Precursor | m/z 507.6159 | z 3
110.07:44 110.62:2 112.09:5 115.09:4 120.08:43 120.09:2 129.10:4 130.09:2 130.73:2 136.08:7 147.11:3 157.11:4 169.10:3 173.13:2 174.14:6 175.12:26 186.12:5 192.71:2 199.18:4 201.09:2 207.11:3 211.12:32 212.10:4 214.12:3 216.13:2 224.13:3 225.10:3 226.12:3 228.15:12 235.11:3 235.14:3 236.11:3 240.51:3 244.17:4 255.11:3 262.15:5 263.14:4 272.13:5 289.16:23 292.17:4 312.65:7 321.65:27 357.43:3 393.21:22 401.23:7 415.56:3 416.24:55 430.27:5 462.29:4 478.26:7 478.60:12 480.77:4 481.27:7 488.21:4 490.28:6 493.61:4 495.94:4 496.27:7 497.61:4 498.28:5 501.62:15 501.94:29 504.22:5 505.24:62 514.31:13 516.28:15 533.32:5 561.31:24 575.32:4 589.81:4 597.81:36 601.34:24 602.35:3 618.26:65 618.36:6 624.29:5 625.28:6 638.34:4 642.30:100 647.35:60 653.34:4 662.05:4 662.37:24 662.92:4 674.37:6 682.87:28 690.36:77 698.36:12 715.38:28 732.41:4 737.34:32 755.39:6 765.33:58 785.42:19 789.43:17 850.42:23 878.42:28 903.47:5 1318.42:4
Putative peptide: ARVYAEVNSLRSR
Posterior probability: 99%
Other contenders: none in contention
Calculated mass: 1519.8219 Da; Error: +2.6 ppm; Explained intensity: 40%; Source protein: Casein kinase II subunit alpha' (CSNK2A2, P19784); Residues: 10-22; Taxon: Homo sapiens; Order not fixed by the main ion series: A1-R2, S9-R11
Fragment annotation:
  690.36 b6
  647.35 y11 2+
  416.24 y7 2+
  597.81 y10 2+
  211.12 b2-NH3
  501.94 parent-NH3 3+
  715.38 y6-NH3
  175.12 y1
  561.31 b5
  662.37 a6
  601.34 y5-NH3
  789.43 b7
  516.28 y9 2+
  501.62 parent-H2O 3+
  514.31 y4-NH3
  228.15 b2
  136.08 imm Y
  401.23 y3-NH3
  490.28 b4
  618.36 y5
  112.09 imm R-NH3
  903.47 b8
  262.15 y2
  638.34 y11-H2O 2+
  732.41 y6
  480.77 y8 2+
  157.11 y1-H2O

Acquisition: The origin of the sample is Homo sapiens. The digesting enzyme was trypsin. The experiment used HCD for fragmentation.